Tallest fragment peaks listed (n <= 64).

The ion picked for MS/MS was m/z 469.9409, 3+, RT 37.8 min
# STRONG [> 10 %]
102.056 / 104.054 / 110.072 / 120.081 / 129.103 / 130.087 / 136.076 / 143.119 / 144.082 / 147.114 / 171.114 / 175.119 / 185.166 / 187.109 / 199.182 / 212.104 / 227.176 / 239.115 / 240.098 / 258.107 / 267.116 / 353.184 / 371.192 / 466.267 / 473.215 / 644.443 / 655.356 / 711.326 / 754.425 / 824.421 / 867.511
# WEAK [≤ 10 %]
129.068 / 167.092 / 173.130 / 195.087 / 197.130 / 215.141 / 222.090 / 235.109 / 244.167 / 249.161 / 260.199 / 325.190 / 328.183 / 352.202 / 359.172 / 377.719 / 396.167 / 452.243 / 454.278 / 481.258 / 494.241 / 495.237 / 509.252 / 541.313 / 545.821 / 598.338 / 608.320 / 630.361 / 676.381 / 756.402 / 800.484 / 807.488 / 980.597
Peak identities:
147.114,y1 +K
260.199,y2 +L
454.278,y3 +H(+57.02)
541.313,y4 +S
598.338,y5 +G
655.356,y6 +G
328.183,y6++
754.425,y7 +V
377.719,y7++
867.511,y8 +L
980.597,y9 +L
171.114,b2 +GL
129.103,y1-H2O
130.087,y1-NH3
545.821,y10-H2O++
143.119,a2
353.184,LEQ-H2O internal
371.192,LEQ internal
396.167,GGSH(+57.02) internal
102.056,immonium E
110.072,immonium H
Candidate peptides:
* GLEQLLVGGSH(+57.02)LK [90%]
Modifications: carbamidomethylation on H11 | Chemical formula: C62H106N18O19 | Precursor mass error: +9.0 ppm | Explained intensity: 47% | From protein: Collagen alpha-1(VI) chain (COL6A1, P12109)

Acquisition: Origin (species): Homo sapiens. Recorded for this sample: material: kidney biopsy, formalin-fixed paraffin-embedded; clinical group: focal segmental glomerulosclerosis (children). The sample was digested using trypsin. Tandem mass spectra were obtained on Q Exactive HF by means of HCD fragmentation.